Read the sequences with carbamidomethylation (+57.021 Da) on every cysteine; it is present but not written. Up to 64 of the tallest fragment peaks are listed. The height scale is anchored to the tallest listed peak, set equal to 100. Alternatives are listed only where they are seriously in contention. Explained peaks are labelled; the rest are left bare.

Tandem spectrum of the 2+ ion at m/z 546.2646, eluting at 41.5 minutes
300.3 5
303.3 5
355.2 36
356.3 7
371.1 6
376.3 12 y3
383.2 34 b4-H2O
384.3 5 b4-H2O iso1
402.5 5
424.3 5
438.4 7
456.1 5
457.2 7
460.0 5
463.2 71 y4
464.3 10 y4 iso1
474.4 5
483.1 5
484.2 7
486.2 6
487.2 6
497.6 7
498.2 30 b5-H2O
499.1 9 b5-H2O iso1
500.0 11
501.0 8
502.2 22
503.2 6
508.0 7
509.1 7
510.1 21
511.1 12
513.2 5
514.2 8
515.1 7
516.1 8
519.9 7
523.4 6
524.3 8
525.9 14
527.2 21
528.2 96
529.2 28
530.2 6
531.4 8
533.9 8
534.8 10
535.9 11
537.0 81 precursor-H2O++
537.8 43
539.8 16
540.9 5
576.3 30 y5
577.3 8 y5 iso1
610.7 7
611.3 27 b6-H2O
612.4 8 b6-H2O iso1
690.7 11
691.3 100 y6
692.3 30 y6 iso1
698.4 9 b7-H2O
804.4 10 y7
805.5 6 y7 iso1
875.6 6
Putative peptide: ESAIDLSNDK
P(correct): 99%
Modified residues: none; Elemental formula: C44H74N12O20; Calculated monoisotopic mass: 1090.5142 Da; Precursor mass error: +0.4 ppm; Cleavages seen: 5 of 9; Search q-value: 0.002; Protein match: Chaperone protein DnaK (dnaK, P0C922); Protein positions: 242-251; Species: Borreliella burgdorferi; Neutral mass: 1090.515 Da; Residues whose order the peaks leave open: E1-A3, N8-K10

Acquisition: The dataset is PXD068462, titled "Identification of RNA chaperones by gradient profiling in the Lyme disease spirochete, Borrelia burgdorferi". The sample was sourced from Borreliella burgdorferi. Sample conditions: run type: fraction series; strain: B31-5A4; material: cell lysate; medium: BSK-II medium; extract: glycerol gradient 10-40% fraction; fraction: fraction 4. The protease used was trypsin. Spectra were recorded on LTQ Orbitrap Velos using CID fragmentation. Expect fragment mass errors of up to 0.5 m/z.